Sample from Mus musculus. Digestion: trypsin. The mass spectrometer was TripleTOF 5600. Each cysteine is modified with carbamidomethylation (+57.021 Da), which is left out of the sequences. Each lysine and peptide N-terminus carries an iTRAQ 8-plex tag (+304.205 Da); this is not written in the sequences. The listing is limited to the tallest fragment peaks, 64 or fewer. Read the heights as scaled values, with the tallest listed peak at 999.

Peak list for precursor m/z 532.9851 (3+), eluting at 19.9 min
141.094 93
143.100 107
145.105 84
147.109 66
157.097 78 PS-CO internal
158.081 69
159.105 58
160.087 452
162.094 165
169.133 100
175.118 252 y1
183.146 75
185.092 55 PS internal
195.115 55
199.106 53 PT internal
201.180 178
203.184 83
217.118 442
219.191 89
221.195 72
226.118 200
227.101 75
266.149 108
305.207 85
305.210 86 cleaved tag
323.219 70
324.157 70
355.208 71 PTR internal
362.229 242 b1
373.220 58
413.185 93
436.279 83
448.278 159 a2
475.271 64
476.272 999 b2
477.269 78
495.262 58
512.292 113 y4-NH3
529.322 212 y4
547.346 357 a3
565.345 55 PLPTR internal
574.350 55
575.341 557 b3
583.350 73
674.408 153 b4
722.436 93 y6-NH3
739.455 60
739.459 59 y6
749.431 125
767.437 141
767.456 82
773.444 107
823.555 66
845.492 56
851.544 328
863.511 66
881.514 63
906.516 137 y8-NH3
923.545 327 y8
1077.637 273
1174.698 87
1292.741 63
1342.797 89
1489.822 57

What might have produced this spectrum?
GNVVPSPLPTRR
ID confidence: confident, 99%

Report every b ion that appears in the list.
b1, b2, b3 and b4.

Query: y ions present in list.
y1, y4, y6 and y8.

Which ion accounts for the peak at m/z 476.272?
The peak at m/z 476.272 is b2: the first 2 residues (GN), charge 1+.

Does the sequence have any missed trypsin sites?
Yes, 1: after R11.